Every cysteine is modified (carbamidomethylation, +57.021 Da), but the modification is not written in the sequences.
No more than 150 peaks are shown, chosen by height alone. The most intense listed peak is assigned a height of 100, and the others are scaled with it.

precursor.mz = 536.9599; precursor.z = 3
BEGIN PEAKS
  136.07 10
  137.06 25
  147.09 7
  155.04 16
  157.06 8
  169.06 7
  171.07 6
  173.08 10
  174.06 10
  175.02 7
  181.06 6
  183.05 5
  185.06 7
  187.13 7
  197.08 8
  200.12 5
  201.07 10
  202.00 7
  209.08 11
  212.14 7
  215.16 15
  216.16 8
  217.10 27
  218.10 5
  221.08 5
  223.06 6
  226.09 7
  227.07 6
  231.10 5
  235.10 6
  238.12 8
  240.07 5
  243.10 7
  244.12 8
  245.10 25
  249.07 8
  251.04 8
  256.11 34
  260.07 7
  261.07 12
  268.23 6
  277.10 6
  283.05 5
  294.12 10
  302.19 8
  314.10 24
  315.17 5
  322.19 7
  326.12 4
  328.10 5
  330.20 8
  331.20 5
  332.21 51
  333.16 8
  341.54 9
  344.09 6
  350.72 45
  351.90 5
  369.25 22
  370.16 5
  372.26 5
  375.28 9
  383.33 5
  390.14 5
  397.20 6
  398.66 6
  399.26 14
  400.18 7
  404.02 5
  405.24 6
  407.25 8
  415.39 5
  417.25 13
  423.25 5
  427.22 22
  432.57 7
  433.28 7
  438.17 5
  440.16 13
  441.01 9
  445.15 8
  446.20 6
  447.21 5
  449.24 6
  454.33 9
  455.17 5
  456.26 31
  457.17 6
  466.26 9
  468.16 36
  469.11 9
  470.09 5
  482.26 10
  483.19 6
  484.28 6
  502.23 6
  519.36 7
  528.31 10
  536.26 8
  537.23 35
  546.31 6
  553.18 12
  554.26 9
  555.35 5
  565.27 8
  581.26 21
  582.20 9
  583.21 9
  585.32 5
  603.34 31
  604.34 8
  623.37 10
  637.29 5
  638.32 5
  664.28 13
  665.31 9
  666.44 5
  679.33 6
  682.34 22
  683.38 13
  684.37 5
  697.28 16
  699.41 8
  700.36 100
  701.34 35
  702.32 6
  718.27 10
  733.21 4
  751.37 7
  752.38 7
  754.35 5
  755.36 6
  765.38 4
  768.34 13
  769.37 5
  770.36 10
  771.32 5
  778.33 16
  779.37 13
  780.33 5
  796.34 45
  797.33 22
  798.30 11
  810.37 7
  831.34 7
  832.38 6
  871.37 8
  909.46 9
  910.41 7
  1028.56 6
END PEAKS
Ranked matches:
1) VCAHITNIPFSITK[+8.0142] - very strong, 99%
Elemental formula: C66[13C]6H117N17[15N]2O20S; Calculated monoisotopic mass: 1607.8585 Da; Share of listed intensity explained: 39%; Protein: RNA-binding protein 12 (RBM12, Q9NTZ6); Neutral mass: 1607.858 Da
Explained peaks:
m/z 700.36: y6
m/z 796.34: b7
m/z 350.72: y6²⁺
m/z 468.16: b4
m/z 701.34: y6+i
m/z 256.11: y2
m/z 456.26: y4
m/z 603.34: y5
m/z 137.06: y1-H2O
m/z 682.34: b6
m/z 797.33: b7+i
m/z 369.25: y3
m/z 427.22: y11³⁺
m/z 581.26: b5
m/z 778.33: b7-H2O
m/z 155.04: y1
m/z 664.28: b6-H2O
m/z 440.16: a4
m/z 469.11: b4+i
m/z 582.20: b5+i
m/z 909.46: b8
m/z 604.34: y5+i
m/z 302.19: y5²⁺
m/z 238.12: y2-H2O
m/z 260.07: b2
m/z 457.17: y4+i
m/z 1028.56: y9
m/z 585.32: y5-H2O
m/z 370.16: y3+i

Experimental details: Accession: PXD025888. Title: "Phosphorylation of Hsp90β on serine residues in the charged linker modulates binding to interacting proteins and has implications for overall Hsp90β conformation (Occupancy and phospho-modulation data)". Organism(s): Homo sapiens. Instrument: Orbitrap Fusion. MS2 resolution: low (0.5 m/z tolerance).